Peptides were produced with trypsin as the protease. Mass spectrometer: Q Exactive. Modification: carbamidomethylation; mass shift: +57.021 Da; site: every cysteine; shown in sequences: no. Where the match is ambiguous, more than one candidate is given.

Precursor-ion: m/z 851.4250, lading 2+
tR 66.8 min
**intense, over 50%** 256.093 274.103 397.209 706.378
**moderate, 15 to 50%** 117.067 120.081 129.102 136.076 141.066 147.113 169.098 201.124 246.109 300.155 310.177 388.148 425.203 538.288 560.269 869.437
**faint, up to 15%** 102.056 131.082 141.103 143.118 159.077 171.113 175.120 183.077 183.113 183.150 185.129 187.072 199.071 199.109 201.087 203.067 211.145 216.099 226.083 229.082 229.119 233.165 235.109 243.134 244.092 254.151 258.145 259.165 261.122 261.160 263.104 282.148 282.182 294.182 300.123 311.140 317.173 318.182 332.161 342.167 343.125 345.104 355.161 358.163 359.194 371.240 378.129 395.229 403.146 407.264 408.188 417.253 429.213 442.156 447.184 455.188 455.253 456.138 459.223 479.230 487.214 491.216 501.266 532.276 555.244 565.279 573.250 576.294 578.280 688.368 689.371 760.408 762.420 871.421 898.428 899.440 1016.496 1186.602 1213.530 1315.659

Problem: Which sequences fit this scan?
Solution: ASDIEGIFYPAIDYK (confident, 99%)

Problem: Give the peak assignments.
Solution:
y6: 706.378
b3: 274.103
b3-H2O: 256.093
internal PAID: 397.209
internal DI-CO: 201.124
y2: 310.177
immonium F: 120.081
internal PA: 169.098
y3: 425.203
internal IEG: 300.155
y1: 147.113
y1-H2O: 129.102
y4: 538.288
immonium Y: 136.076
y7: 869.437
internal PAIDY: 560.269
b2-H2O: 141.066
a3: 246.109
internal PAI: 282.182
internal DI: 229.119
internal GIF: 318.182
internal IE: 243.134
internal YPA: 332.161
internal PA-CO: 141.103
b2: 159.077
internal FY: 311.140
internal EG: 187.072
immonium E: 102.056
b6: 573.250
a2: 131.082
internal IF-CO: 233.165
internal SD: 203.067
internal GI: 171.113
internal AI: 185.129
y11: 1315.659
b6-H2O: 555.244
internal FYPA: 479.230
internal GI-CO: 143.118
y6-H2O: 688.368
internal IF: 261.160
internal YP: 261.122
internal DIE: 358.163

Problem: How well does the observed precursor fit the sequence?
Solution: We calculate m/z 851.4222, so the error is +3.3 ppm.